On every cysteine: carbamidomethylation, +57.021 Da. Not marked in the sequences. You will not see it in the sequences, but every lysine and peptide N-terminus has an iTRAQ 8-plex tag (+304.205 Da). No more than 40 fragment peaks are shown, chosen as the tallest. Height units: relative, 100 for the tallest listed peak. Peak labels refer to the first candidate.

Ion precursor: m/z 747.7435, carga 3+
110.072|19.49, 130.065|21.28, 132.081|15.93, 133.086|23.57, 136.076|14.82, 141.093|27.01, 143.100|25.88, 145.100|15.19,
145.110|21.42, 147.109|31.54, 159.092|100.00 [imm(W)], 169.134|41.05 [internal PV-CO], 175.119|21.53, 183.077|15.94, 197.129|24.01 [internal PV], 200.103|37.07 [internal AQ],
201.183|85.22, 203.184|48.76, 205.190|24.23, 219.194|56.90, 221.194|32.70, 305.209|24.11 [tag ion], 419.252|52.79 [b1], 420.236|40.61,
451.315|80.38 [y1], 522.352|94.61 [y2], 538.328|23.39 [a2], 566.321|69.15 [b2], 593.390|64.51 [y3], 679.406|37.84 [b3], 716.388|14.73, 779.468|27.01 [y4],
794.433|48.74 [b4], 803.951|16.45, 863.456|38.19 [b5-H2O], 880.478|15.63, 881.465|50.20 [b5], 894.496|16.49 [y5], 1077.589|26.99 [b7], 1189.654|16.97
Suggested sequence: NFIN[Deamidated]SPVAQADWAAK
Estimated confidence: 99%
Alternatives: none close
PTMs: deamidation on N4
Elemental formula: C88[13C]14H157N25[15N]2O29
Calculated monoisotopic mass: 2240.2051 Da
Precursor mass error: +1.6 ppm
Explained intensity: 59%
Bonds covered: 11 of 14
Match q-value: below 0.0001
Organism: Homo sapiens
Order not fixed by the main ion series: P6-V7, A8-A10

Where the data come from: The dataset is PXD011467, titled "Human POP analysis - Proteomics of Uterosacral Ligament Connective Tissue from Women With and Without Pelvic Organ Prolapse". Derived from Homo sapiens. Experimental condition: material: uterosacral ligament connective tissue. The peptides come from proteins digested with trypsin. The instrument used was Q Exactive.